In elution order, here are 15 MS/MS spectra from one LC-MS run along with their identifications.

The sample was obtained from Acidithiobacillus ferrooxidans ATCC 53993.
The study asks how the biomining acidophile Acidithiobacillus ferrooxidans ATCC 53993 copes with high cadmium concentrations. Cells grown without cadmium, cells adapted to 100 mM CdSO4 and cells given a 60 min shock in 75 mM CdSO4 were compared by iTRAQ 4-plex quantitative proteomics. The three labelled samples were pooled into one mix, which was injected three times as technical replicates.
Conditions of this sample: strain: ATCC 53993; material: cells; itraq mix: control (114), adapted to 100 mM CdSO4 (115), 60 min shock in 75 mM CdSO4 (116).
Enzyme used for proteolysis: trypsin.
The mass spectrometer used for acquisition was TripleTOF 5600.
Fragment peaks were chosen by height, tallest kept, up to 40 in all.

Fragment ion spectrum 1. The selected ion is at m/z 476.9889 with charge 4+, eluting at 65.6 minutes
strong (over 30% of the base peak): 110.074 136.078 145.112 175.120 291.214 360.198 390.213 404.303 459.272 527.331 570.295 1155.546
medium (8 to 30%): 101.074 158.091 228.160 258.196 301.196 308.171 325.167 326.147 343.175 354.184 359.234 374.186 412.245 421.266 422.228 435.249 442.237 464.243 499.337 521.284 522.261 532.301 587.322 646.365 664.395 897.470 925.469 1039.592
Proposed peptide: [+144.1021]-ITPAHDFNDYQVGQR (firm)
Chemical formula: C81[13C]3H125N24[15N]O26
Intensity explained: 52%
Cleavages seen: 9 of 14
Marked peaks:
136.078: imm. Y
158.091: y1-NH3
175.120: y1
258.196: b1
343.175: y3-NH3
360.198: y3
390.213: b6++
442.237: y4-NH3
459.272: y4
499.337: a4
527.331: b4
570.295: y5-NH3
587.322: y5
664.395: b5
1155.546: b9

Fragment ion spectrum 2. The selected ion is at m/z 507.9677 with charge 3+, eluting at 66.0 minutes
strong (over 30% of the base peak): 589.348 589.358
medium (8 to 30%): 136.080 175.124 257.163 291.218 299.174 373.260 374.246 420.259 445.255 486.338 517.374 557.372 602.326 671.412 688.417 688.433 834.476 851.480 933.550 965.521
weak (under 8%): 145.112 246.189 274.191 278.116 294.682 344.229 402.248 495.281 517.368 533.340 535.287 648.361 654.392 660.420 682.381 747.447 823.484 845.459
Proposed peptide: [+144.1021]-K[+144.1021]GDVYNALVVR (firm)
Chemical formula: C63[13C]6H116N18[15N]2O18
Intensity explained: 51%
Cleavages seen: 7 of 10
Marked peaks:
257.163: y2-NH3
274.191: y2
373.260: y3
486.338: y4
557.372: y5
589.358: b3
654.392: y6-NH3
660.420: a4
671.412: y6
688.417: b4
823.484: a5
834.476: y7
851.480: b5
933.550: y8
965.521: b6

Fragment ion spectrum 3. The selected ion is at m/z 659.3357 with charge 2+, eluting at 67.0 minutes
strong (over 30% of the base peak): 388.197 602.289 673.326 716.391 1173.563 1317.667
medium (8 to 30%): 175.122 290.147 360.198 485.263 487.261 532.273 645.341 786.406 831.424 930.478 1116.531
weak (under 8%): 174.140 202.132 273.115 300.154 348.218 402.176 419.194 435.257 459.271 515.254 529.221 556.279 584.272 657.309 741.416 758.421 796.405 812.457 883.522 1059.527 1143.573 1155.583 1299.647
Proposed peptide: [+144.1021]-GGEVDAIIEDR (firm)
Chemical formula: C52[13C]3H92N15[15N]O21
Intensity explained: 75%
Cleavages seen: 10 of 10
Marked peaks:
175.122: y1
202.132: b1
273.115: y2-NH3
290.147: y2
300.154: internal DAI
360.198: a3
388.197: b3
419.194: y3
459.271: a4
487.261: b4
515.254: y4-NH3
532.273: y4
584.272: b5-H2O
602.289: b5
673.326: b6
716.391: y6
758.421: a7
786.406: b7
831.424: y7
930.478: y8
1059.527: y9
1116.531: y10
1143.573: b10
1317.667: prec

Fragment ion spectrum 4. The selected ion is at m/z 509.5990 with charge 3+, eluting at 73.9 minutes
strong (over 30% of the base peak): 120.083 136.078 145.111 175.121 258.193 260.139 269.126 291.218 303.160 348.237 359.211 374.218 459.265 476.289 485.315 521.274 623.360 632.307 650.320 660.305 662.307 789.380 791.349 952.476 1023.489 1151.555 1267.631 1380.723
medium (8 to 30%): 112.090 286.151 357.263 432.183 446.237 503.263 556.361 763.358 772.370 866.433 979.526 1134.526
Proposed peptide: [+144.1021]-DVSTDELFQGK[+144.1021] (firm)
Chemical formula: C61[13C]6H107N15[15N]2O23
Intensity explained: 35%
Cleavages seen: 9 of 10
Marked peaks:
120.083: imm. F
260.139: b1
291.218: y1
348.237: y2
359.211: b2
446.237: b3
459.265: y3-NH3
476.289: y3
623.360: y4
662.307: b5
763.358: a6
791.349: b6
1151.555: y9-NH3

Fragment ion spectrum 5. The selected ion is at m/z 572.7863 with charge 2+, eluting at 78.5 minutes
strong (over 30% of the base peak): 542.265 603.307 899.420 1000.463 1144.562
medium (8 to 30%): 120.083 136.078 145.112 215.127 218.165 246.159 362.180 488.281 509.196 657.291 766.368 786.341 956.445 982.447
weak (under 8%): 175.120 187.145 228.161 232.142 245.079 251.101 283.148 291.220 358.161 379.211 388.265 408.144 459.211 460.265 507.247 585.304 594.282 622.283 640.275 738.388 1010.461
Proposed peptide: [+144.1021]-TLEDYFGR (firm)
Chemical formula: C49[13C]3H77N12[15N]O16
Intensity explained: 58%
Cleavages seen: 7 of 7
Marked peaks:
120.083: imm. F
136.078: imm. Y
175.120: y1
218.165: a1
232.142: y2
246.159: b1
358.161: internal LED
362.180: y3-NH3
379.211: y3
488.281: b3
542.265: y4
585.304: b4-H2O
603.307: b4
640.275: y5-NH3
657.291: y5
766.368: b5
786.341: y6
899.420: y7
1144.562: prec

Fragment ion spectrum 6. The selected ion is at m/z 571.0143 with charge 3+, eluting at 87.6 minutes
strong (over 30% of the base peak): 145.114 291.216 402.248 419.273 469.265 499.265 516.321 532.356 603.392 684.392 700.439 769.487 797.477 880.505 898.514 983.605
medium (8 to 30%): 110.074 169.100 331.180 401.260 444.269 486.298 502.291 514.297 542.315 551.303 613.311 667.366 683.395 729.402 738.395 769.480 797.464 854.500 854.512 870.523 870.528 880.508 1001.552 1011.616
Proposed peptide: [+144.1021]-ANRPTLTLPALQK[+144.1021] (firm)
Chemical formula: C71[13C]6H135N21[15N]2O20
Intensity explained: 53%
Cleavages seen: 9 of 12
Marked peaks:
291.216: y1
402.248: y2-NH3
419.273: y2
469.265: b3-NH3
486.298: b3
532.356: y3
603.392: y4
667.366: b5-NH3
684.392: b5
700.439: y5
769.480: a6
797.477: b6
870.528: a7
880.508: b7-H2O
898.514: b7
1011.616: b8

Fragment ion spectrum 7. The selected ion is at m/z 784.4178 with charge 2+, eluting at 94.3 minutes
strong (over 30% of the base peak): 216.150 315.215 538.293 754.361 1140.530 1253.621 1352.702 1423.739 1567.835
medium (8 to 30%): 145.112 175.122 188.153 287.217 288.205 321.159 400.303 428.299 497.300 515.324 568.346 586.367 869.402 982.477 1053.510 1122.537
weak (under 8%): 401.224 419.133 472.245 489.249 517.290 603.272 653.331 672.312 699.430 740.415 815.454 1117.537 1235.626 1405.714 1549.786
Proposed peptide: [+144.1021]-AVISAIDTDSIYR (firm)
Chemical formula: C66[13C]3H114N17[15N]O23
Intensity explained: 77%
Cleavages seen: 10 of 12
Marked peaks:
175.122: y1
188.153: a1
216.150: b1
287.217: a2
315.215: b2
321.159: y2-NH3
400.303: a3
428.299: b3
515.324: b4
538.293: y4
586.367: b5
653.331: y5
754.361: y6
869.402: y7
982.477: y8
1053.510: y9
1122.537: y10-H2O
1140.530: y10
1235.626: y11-H2O
1253.621: y11
1352.702: y12
1567.835: prec

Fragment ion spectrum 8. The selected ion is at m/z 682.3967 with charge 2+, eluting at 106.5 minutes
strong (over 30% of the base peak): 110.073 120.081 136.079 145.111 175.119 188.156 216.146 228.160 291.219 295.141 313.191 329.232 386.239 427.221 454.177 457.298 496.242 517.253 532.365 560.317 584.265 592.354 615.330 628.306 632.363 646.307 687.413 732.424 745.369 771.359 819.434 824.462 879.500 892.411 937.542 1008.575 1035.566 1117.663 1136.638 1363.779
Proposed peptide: [+144.1021]-ALGVFAELQK[+144.1021] (good)
Chemical formula: C58[13C]6H106N14[15N]2O16
Intensity explained: 19%
Cleavages seen: 6 of 9
Marked peaks:
120.081: imm. F
145.111: tag ion
216.146: b1
291.219: y1
329.232: b2
532.365: y3
732.424: y5
879.500: y6

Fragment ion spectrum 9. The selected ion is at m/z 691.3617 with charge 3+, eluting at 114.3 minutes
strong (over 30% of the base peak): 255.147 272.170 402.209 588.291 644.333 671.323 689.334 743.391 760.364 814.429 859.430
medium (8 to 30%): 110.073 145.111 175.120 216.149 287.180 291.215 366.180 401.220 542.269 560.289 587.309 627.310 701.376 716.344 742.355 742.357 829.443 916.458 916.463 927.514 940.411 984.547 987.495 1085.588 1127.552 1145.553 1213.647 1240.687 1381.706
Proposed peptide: [+144.1021]-AADWTAVGATGLAVGSVEPR (firm)
Chemical formula: C88[13C]3H146N25[15N]O29
Intensity explained: 84%
Cleavages seen: 18 of 19
Marked peaks:
175.120: y1
216.149: b1
255.147: y2-NH3
272.170: y2
287.180: b2
401.220: y3
402.209: b3
560.289: a4
587.309: y5
588.291: b4
627.310: y6-NH3
644.333: y6
671.323: b5-H2O
689.334: b5
742.357: b6-H2O
743.391: y7
760.364: b6
814.429: y8
859.430: b7
916.463: b8
927.514: y9
984.547: y10
987.495: b9
1085.588: y11
1127.552: b11-H2O
1145.553: b11
1213.647: y13

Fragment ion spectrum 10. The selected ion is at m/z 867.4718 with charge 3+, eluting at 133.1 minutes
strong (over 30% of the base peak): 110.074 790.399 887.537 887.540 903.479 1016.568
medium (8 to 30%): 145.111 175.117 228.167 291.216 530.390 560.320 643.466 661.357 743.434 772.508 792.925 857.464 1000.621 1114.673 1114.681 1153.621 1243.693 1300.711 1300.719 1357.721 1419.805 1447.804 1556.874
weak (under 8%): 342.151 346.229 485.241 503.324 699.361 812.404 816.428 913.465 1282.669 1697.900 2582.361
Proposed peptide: [+144.1021]-LK[+144.1021]LEDINEGFHLLETGQSIR (firm)
Chemical formula: C110[13C]6H190N30[15N]2O35
Intensity explained: 80%
Cleavages seen: 15 of 19
Marked peaks:
110.074: imm. H
175.117: y1
342.151: internal GFH
530.390: b2
560.320: y5
643.466: b3
661.357: y6
772.508: b4
790.399: y7
792.925: b11++
857.464: y15++
887.540: b5
903.479: y8
1000.621: b6
1016.568: y9
1114.673: b7
1153.621: y10
1243.693: b8
1282.669: y11-H2O
1300.711: y11
1300.719: b9
1357.721: y12
1419.805: a10
1447.804: b10
1697.900: b12

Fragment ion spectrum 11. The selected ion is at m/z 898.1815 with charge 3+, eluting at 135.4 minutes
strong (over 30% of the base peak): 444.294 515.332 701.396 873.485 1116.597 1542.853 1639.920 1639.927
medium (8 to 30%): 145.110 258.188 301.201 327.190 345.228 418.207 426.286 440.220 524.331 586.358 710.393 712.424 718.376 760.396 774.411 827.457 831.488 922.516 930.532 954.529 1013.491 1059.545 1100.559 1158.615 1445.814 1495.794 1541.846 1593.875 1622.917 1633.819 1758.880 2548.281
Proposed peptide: [+144.1021]-ISVAADPVGVPPGK[+144.1021]WVIAVSGSAAR (good)
Chemical formula: C117[13C]6H202N32[15N]2O33
Intensity explained: 57%
Cleavages seen: 13 of 24
Marked peaks:
145.110: tag ion
258.188: b1
345.228: b2
426.286: b3-H2O
444.294: b3
515.332: b4
524.331: internal PPGK[+144.1021]
586.358: b5
701.396: b6
712.424: internal PGK[+144.1021]WV
718.376: y8
873.485: b15-NH3++
922.516: b16-H2O++
930.532: y10
954.529: b9
1116.597: y11
1445.814: y13
1542.853: y14
1622.917: y15-NH3
1639.927: y15

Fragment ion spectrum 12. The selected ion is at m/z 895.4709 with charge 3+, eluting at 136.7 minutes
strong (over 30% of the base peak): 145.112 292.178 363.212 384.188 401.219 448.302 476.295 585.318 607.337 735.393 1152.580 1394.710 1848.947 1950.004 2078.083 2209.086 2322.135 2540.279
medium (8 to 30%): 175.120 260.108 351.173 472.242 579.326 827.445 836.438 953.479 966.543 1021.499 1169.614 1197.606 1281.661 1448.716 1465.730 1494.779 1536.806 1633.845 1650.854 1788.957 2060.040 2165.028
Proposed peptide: [+144.1021]-FALMQTPTPAALEGERELLAPER (firm)
Chemical formula: C116[13C]3H194N31[15N]O36S
Intensity explained: 77%
Cleavages seen: 12 of 22
Marked peaks:
175.120: y1
292.178: b1
363.212: b2
384.188: y3-NH3
401.219: y3
448.302: a3
472.242: y4
476.295: b3
585.318: y10++
607.337: b4
735.393: b5
827.445: y7
836.438: b6
966.543: y8-NH3
1152.580: y10-NH3
1169.614: y10
1281.661: y11-NH3
1394.710: y12-NH3
1465.730: y13-NH3
1536.806: y14-NH3
1633.845: y15-NH3
1650.854: y15
1848.947: y17
1950.004: y18
2060.040: y19-H2O
2078.083: y19
2209.086: y20

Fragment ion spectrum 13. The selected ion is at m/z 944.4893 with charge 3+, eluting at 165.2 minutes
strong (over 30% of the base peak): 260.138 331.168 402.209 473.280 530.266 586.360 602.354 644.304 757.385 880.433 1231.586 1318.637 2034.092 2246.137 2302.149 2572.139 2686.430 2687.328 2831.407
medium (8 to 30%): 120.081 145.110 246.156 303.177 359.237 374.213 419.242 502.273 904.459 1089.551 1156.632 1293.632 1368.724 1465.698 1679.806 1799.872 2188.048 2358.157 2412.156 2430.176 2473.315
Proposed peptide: [+144.1021]-DAAQNLFQGLFFSPDRYDLSAVGR (good)
Chemical formula: C125[13C]3H191N34[15N]O38
Intensity explained: 56%
Cleavages seen: 12 of 23
Marked peaks:
120.081: imm. F
145.110: tag ion
260.138: b1
303.177: a2
331.168: b2
374.213: a3
402.209: b3
502.273: a4
530.266: b4
602.354: y6
644.304: b5
757.385: b6
880.433: y8
904.459: b7
1089.551: b9
1231.586: y11-NH3
1318.637: y12-NH3
1465.698: y13-NH3
1799.872: y16
2302.149: y20
2412.156: b20-H2O
2430.176: b20
2831.407: prec

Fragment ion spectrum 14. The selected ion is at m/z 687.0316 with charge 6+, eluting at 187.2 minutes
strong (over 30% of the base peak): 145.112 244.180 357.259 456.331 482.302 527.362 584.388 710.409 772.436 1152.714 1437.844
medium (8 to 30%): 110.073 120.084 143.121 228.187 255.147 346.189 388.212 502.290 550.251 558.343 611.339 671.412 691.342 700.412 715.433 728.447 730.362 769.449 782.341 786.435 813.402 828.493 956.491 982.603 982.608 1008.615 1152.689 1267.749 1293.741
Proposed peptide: [+144.1021]-VLVAGMGPAGFTMAHHLLQEGC[+45.9877]AVVGIDGLK[+144.1021]VEPLPR (good)
Chemical formula: C178[13C]6H302N48[15N]2O48S4
Intensity explained: 59%
Cleavages seen: 14 of 36
Marked peaks:
110.073: imm. H
244.180: b1
255.147: y2-NH3
357.259: b2
456.331: b3
482.302: y4
527.362: b4
584.388: b5
611.339: y5
710.409: y6
715.433: b6
772.436: b7
982.608: y7
1152.714: y9
1267.749: y10
1437.844: y12

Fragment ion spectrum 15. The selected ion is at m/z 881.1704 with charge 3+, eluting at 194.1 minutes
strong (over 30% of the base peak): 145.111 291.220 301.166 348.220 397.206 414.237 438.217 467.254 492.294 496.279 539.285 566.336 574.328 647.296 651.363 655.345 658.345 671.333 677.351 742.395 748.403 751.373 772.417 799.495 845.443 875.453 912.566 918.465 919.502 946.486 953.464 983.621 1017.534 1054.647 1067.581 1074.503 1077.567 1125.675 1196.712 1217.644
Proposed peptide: [+144.1021]-SFIYHTALPSALAAAALVALDLLR (good)
Chemical formula: C121[13C]3H201N30[15N]O32
Intensity explained: 41%
Cleavages seen: 9 of 23
Marked peaks:
438.217: b6-H2O++
492.294: b3
539.285: b8++
655.345: b4
799.495: y7
875.453: b6-H2O
912.566: y8
946.486: b7-H2O
983.621: y9
1054.647: y10
1077.567: b8
1125.675: y11
1196.712: y12